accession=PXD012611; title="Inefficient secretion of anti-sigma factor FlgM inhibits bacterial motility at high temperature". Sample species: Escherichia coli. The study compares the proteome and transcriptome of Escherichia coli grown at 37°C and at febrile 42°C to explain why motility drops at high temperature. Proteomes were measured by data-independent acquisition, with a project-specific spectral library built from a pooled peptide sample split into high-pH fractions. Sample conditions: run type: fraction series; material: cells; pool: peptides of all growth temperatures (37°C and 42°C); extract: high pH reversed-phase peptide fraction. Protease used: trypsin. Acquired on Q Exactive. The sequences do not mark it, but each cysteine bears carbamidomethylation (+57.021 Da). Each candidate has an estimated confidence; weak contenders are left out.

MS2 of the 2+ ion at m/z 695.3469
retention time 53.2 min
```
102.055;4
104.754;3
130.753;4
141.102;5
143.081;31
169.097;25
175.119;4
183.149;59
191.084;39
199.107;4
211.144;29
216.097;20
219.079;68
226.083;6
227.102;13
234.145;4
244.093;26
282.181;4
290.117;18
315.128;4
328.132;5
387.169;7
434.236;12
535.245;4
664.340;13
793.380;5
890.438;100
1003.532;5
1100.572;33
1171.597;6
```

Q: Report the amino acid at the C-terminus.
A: That is arginine (R).

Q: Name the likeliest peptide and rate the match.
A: SMAPLPEMVATSR
How sure: 99%

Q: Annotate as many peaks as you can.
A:
102.055: imm(E)
141.102: AP-CO internal
169.097: AP internal
175.119: y1
183.149: PL-CO internal
191.084: a2
199.107: PE-CO internal
211.144: PL internal
219.079: b2
227.102: PE internal
282.181: APL internal
290.117: b3
387.169: b4
434.236: y4
664.340: y6
793.380: y7
890.438: y8
1003.532: y9
1100.572: y10
1171.597: y11

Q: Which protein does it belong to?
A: Methyl-accepting chemotaxis protein II (tar, P07017), residues 109 to 121.

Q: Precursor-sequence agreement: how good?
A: Theoretical m/z 695.3469; mass error 0.0 ppm.

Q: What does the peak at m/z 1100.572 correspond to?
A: Ion: y10. m/z: 1100.572. Corresponds to the last 10 residues (PLPEMVATSR), charge 1+.

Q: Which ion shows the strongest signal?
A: The annotation at m/z 890.438 is y8, which stands for the last 8 residues (PEMVATSR), charge 1+.